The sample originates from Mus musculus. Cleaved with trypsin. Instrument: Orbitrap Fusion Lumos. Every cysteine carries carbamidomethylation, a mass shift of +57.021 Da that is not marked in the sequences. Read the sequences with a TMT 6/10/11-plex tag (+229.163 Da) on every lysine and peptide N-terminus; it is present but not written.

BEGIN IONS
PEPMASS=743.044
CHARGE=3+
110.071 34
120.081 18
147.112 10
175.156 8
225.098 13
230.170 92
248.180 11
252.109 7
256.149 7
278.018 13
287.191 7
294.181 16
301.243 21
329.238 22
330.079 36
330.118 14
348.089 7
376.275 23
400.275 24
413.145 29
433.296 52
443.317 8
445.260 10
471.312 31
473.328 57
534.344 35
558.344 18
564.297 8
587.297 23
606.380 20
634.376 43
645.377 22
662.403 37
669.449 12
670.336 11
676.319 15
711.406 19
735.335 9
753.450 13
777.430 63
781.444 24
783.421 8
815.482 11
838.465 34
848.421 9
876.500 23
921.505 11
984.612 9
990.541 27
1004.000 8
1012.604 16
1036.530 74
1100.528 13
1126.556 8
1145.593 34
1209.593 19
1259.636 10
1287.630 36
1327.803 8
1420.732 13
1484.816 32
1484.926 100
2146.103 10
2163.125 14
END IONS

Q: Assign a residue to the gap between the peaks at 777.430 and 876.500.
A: Taking the difference yields 99.070, in agreement with valine (V), residue mass 99.068.

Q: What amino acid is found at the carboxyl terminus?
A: K = lysine.

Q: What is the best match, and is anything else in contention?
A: VAAYFGM(+15.99)DHNVDQTGK (very strong)

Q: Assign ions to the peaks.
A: whole tag = 230.170, b8-CH4SO+ = 1036.530, y5+ = 777.430, y2+ = 433.296, b4+ = 634.376, y4+ = 662.403, b10-CH4SO+ = 1287.630, y3+ = 534.344, b6+ = 838.465, imm. H = 110.071, b3+ = 471.312, y7+ = 990.541, b5+ = 781.444, b2+ = 400.275, y1+ = 376.275, y6+ = 876.500, b1+ = 329.238, y4-NH3+ = 645.377, a1+ = 301.243, a4+ = 606.380, imm. F = 120.081, b10++ = 676.319, a5+ = 753.450, b8+ = 1100.528, b7-CH4SO+ = 921.505, a3+ = 443.317

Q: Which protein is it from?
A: R3H domain-containing protein 2 (R3hdm2, Q80TM6), residues 207 to 222.

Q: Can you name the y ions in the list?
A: y1, y2, y3, y4, y5, y6 and y7.

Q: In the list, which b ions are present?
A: b1, b2, b3, b4, b5, b6, b8 and b10.